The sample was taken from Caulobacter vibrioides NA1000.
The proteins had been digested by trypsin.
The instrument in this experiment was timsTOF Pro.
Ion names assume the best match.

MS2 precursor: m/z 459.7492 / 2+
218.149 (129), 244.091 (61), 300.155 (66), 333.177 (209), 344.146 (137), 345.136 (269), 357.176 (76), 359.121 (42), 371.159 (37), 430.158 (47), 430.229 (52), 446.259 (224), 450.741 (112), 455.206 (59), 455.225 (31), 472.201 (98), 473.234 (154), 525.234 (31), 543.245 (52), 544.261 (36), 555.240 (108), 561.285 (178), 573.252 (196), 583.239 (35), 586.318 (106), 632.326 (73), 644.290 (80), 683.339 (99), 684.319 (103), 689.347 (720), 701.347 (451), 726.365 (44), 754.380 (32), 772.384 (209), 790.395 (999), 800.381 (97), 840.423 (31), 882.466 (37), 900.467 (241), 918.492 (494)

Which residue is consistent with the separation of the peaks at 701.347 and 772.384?
Subtraction gives 71.037, which matches the residue mass of alanine (A) (71.037).

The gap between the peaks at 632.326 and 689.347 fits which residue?
The residue matching the gap of 57.021 is glycine (G), residue mass 57.021.

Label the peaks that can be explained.
y2+ (218.149), y3+ (333.177), y4+ (446.259), y5+ (561.285), y6+ (632.326), y7+ (689.347), y8+ (790.395), b5+ (473.234), b6+ (586.318), b7+ (701.347), b8+ (772.384), y5-NH3+ (544.261), b5-H2O+ (455.225), b7-H2O+ (683.339), b7-NH3+ (684.319), b8-H2O+ (754.380), prec-H2O++ (450.741), prec+ (918.492), GAD internal (244.091), ADL internal (300.155), DLD internal (344.146), GADL internal (357.176)

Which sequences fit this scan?
KTGADLDAK
Confidence: high, 99%

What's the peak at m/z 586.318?
The peak at m/z 586.318 comes from b6+, that is, the first 6 residues (KTGADL), charge 1+.

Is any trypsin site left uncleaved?
The sequence shows 1: after K1.

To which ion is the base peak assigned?
At m/z 790.395 the ion is y8+, which denotes the last 8 residues (TGADLDAK), charge 1+.

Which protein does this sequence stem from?
PspA/IM30 family regulatory protein (CCNA_02447, A0A0H3CC43), residues 196 to 204.